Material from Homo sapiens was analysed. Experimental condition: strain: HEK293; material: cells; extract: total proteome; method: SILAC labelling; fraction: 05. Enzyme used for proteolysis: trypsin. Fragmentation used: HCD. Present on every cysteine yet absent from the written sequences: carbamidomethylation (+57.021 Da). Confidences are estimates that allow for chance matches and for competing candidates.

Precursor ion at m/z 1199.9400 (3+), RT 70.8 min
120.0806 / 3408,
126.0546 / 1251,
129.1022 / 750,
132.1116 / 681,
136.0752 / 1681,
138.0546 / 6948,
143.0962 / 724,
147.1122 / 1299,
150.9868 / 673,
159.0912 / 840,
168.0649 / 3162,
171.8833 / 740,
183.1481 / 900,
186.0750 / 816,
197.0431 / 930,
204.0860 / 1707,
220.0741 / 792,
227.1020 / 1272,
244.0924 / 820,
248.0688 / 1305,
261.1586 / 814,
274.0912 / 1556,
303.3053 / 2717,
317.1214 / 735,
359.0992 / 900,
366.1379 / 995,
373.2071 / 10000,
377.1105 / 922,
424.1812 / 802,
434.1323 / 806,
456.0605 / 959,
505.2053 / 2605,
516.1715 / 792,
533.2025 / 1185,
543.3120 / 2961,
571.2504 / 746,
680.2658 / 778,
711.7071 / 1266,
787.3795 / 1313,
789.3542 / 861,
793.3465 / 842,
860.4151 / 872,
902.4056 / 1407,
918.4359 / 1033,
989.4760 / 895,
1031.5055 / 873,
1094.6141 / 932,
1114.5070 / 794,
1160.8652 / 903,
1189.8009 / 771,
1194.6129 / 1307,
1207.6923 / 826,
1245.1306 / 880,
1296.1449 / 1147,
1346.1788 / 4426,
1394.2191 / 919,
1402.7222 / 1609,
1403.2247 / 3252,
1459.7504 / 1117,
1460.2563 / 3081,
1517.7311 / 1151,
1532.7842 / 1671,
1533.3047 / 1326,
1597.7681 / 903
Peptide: CSEGVFLLTTTPRPVIVEPLEQLDDEDGLPEK at M+1, probable, 90%
Formula: C158H254N38O55S; Protein: Splicing factor, proline- and glutamine-rich (SFPQ, P23246); Residues: 431-462; Taxon: Homo sapiens; Order not shown by the fragments: C1-S2, P12-E18, P19-D24, E26-D27, G28-L29, P30-E31
Peak assignments:
120.0806 / 3408 [immonium F],
126.0546 / 1251 [unknown],
129.1022 / 750 [y(1)-H2O+],
132.1116 / 681 [unknown],
136.0752 / 1681 [unknown],
138.0546 / 6948 [unknown],
143.0962 / 724 [unknown],
147.1122 / 1299 [y(1)+],
150.9868 / 673 [unknown],
159.0912 / 840 [unknown],
168.0649 / 3162 [unknown],
171.8833 / 740 [unknown],
183.1481 / 900 [unknown],
186.0750 / 816 [unknown],
197.0431 / 930 [unknown],
204.0860 / 1707 [unknown],
220.0741 / 792 [a(2)+],
227.1020 / 1272 [int(EP)],
244.0924 / 820 [unknown],
248.0688 / 1305 [b(2)+],
261.1586 / 814 [int(FL)],
274.0912 / 1556 [unknown],
303.3053 / 2717 [unknown],
317.1214 / 735 [unknown],
359.0992 / 900 [b(3)-H2O+],
366.1379 / 995 [unknown],
373.2071 / 10000 [y(3)+],
377.1105 / 922 [b(3)+],
424.1812 / 802 [unknown],
434.1323 / 806 [b(4)+],
456.0605 / 959 [unknown],
505.2053 / 2605 [a(5)+],
516.1715 / 792 [unknown],
533.2025 / 1185 [b(5)+],
543.3120 / 2961 [y(5)+],
571.2504 / 746 [unknown],
680.2658 / 778 [b(6)+],
711.7071 / 1266 [unknown],
787.3795 / 1313 [y(7)+],
789.3542 / 861 [unknown],
793.3465 / 842 [b(7)+],
860.4151 / 872 [unknown],
902.4056 / 1407 [y(8)+],
918.4359 / 1033 [unknown],
989.4760 / 895 [b(9)-H2O+],
1031.5055 / 873 [unknown],
1094.6141 / 932 [unknown],
1114.5070 / 794 [unknown],
1160.8652 / 903 [unknown],
1189.8009 / 771 [unknown],
1194.6129 / 1307 [y(21)++],
1207.6923 / 826 [unknown],
1245.1306 / 880 [y(22)++],
1296.1449 / 1147 [unknown],
1346.1788 / 4426 [y(24)++],
1394.2191 / 919 [y(25)-NH3++],
1402.7222 / 1609 [y(25)++],
1403.2247 / 3252 [y(25)++ isotope],
1459.7504 / 1117 [unknown],
1460.2563 / 3081 [unknown],
1517.7311 / 1151 [unknown],
1532.7842 / 1671 [y(27)++],
1533.3047 / 1326 [unknown],
1597.7681 / 903 [y(14)+]